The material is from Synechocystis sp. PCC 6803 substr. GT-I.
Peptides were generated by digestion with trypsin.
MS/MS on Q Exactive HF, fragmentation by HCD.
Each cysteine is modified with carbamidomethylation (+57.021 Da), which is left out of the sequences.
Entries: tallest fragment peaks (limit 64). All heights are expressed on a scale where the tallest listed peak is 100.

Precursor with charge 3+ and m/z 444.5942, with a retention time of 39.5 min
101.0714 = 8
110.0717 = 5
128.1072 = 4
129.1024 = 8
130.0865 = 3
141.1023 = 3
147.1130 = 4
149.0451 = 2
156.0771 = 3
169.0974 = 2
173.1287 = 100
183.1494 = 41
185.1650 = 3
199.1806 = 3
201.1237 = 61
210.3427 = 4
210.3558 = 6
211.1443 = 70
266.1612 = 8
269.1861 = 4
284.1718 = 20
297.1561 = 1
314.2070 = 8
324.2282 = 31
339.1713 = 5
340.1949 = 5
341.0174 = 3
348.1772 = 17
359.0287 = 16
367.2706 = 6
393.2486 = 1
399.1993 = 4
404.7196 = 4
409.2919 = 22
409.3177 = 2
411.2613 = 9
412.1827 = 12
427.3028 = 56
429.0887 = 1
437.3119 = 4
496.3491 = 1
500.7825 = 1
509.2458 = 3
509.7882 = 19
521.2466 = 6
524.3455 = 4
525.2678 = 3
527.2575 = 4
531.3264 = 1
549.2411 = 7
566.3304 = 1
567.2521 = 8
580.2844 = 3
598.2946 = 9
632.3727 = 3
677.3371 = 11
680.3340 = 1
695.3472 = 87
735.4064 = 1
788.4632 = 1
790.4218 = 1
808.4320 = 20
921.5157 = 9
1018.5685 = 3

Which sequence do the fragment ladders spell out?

The precursor sits at m/z 444.5942 with charge 3+, so the neutral mass is 1330.761 Da.

From a start of water plus a proton (19.018), the y ions read from the C-terminal end:
y1 147.1130: +128.0952 = K
y2 284.1718: +137.0588 = H
y3 399.1993: +115.0275 = D
y4 527.2575: +128.0582 = Q
y5 598.2946: +71.0371 = A
y6 695.3472: +97.0526 = P
y7 808.4320: +113.0848 = L/I
y8 921.5157: +113.0837 = L/I
y9 1018.5685: +97.0528 = P
How far from the last y ion to MH+? 313.20 = an unresolved gap

b series | from N-terminus | start H+ (1.007):
b2 201.1237: +200.1164 = tentatively L/I + S, or T + V, order unknown
b3 314.2070: +113.0833 = L/I
b4 411.2613: +97.0543 = P
b5 524.3455: +113.0842 = L/I

Putting the steps together: [gap 200.1164]LPLLPAQDHK. This is not a full sequence. I and L are not distinguished.

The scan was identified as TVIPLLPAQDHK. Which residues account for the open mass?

200.1164 = TV (calculated 200.116)
Its calculated mass is 1330.761 Da, and the precursor gives 1330.761.

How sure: 99%
Peaks accounted for:
101.0714,Q immonium
110.0717,H immonium
129.1024,y1-H2O+
130.0865,y1-NH3+
141.1023,int. PA-CO
147.1130,y1+
169.0974,int. PA
173.1287,a2+
183.1494,int. IP-CO
201.1237,b2+
211.1443,int. IP
266.1612,y2-H2O+
284.1718,y2+
297.1561,int. PAQ
314.2070,b3+
324.2282,int. IPL
339.1713,y6-H2O++
340.1949,y9+++
348.1772,y6++
393.2486,b4-H2O+
399.1993,y3+
404.7196,y7++
411.2613,b4+
412.1827,int. PAQD
437.3119,int. IPLL
496.3491,a5+
500.7825,y9-H2O++
509.2458,y4-H2O+
509.7882,y9++
524.3455,b5+
527.2575,y4+
549.2411,int. PAQDH
566.3304,y10++
580.2844,y5-H2O+
598.2946,y5+
677.3371,y6-H2O+
695.3472,y6+
790.4218,y7-H2O+
808.4320,y7+
921.5157,y8+
1018.5685,y9+